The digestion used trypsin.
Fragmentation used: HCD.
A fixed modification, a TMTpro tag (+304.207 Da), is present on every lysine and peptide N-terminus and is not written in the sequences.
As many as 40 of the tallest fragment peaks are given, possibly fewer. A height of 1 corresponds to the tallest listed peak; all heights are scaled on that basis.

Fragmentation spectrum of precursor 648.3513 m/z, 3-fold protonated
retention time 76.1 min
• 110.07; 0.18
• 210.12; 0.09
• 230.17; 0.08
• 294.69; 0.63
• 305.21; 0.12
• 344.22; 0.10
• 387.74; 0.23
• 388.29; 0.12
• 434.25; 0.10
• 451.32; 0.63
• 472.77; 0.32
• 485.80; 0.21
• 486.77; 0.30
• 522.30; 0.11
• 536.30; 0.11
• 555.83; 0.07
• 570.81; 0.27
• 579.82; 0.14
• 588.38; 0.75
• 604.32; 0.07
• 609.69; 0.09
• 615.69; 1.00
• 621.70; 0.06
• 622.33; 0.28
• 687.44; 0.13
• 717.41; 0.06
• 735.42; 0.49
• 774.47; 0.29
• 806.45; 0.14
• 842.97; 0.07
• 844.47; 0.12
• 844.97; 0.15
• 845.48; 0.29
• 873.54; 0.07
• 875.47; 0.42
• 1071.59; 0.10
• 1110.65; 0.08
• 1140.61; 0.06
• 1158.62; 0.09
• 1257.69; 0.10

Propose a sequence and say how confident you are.
ESTIAS[+79.9663]PVSVHK
Reliability: 0.99
Alternative assignments: none

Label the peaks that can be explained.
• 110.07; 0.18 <imm H>
• 210.12; 0.09 <?>
• 230.17; 0.08 <?>
• 294.69; 0.63 <y2 2+>
• 305.21; 0.12 <whole tag>
• 344.22; 0.10 <y3 2+>
• 387.74; 0.23 <y4 2+>
• 388.29; 0.12 <?>
• 434.25; 0.10 <b1>
• 451.32; 0.63 <y1>
• 472.77; 0.32 <?>
• 485.80; 0.21 <y6 2+>
• 486.77; 0.30 <?>
• 522.30; 0.11 <?>
• 536.30; 0.11 <?>
• 555.83; 0.07 <y8-H3PO4 2+>
• 570.81; 0.27 <?>
• 579.82; 0.14 <?>
• 588.38; 0.75 <y2>
• 604.32; 0.07 <b3-H2O>
• 609.69; 0.09 <?>
• 615.69; 1.00 <p-H3PO4 3+>
• 621.70; 0.06 <?>
• 622.33; 0.28 <b3>
• 687.44; 0.13 <y3>
• 717.41; 0.06 <b4-H2O>
• 735.42; 0.49 <b4>
• 774.47; 0.29 <y4>
• 806.45; 0.14 <b5>
• 842.97; 0.07 <?>
• 844.47; 0.12 <?>
• 844.97; 0.15 <?>
• 845.48; 0.29 <?>
• 873.54; 0.07 <y5>
• 875.47; 0.42 <b6-H3PO4>
• 1071.59; 0.10 <b8-H3PO4>
• 1110.65; 0.08 <y8-H3PO4>
• 1140.61; 0.06 <?>
• 1158.62; 0.09 <b9-H3PO4>
• 1257.69; 0.10 <b10-H3PO4>

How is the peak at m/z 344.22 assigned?
The annotation at m/z 344.22 is y3 2+, which stands for the last 3 residues (VHK), charge 2+.

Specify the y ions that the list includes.
y1, y2, y3, y4, y5 and y6.

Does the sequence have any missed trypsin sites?
No site was missed.